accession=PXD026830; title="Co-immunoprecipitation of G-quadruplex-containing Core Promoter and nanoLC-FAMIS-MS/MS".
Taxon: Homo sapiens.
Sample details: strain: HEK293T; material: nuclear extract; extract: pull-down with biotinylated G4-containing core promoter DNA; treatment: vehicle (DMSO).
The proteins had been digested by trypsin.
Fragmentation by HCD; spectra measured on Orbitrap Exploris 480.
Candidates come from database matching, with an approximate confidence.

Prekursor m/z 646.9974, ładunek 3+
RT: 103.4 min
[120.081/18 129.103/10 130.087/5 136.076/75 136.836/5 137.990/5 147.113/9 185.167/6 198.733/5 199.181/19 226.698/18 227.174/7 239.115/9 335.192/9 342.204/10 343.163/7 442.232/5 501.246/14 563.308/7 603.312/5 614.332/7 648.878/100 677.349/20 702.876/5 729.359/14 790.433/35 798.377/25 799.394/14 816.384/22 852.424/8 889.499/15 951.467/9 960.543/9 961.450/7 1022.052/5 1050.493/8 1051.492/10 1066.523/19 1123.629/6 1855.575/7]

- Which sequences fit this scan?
  HTVYLDSYAVINDLSTK
How sure: 0.99
Other contenders: nothing close

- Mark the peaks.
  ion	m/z
y_1	147.113
y_3	335.192
y_5	563.308
y_6	677.349
y_7	790.433
y_8	889.499
y_9	960.543
b_2	239.115
b_4	501.246
b_5	614.332
b_6	729.359
b_7	816.384
b_9	1050.493
y_1-H2O	129.103
y_1-NH3	130.087
b_7-H2O	798.377
b_8-H2O	961.450
IND internal	343.163
VIND internal	442.232
Y immonium	136.076
b_9 iso1	1051.492

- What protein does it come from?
  DNA ligase 4 (LIG4, P49917), residues 816 to 832.

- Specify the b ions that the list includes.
  b2, b4, b5, b6, b7 and b9.